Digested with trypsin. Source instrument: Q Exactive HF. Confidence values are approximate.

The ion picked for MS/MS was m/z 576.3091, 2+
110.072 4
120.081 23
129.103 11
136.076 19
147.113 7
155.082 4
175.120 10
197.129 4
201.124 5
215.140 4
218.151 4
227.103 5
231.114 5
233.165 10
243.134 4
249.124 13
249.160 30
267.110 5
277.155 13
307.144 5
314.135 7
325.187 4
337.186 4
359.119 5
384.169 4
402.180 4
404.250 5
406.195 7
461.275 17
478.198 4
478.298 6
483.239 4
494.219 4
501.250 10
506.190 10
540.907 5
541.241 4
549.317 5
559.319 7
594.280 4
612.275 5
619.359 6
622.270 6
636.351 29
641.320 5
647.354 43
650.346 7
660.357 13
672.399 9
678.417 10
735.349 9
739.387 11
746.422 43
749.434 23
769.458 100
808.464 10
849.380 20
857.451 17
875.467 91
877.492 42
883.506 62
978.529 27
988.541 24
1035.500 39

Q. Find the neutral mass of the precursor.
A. Take the m/z, subtract 1.00728, multiply what remains by 2, and you get 1150.604 Da.

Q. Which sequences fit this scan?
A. YLEVWGSAVK
Certainty: 98%

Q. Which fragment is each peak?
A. 129.103 y1-H2O; 136.076 immonium Y; 147.113 y1; 249.160 a2; 277.155 b2; 402.180 int(WGSA); 404.250 y4; 406.195 b3; 461.275 y5; 647.354 y6; 746.422 y7; 857.451 y8-H2O; 875.467 y8; 988.541 y9

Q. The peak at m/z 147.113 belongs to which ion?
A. The ion y1 accounts for m/z 147.113: the last residue (K), charge 1+.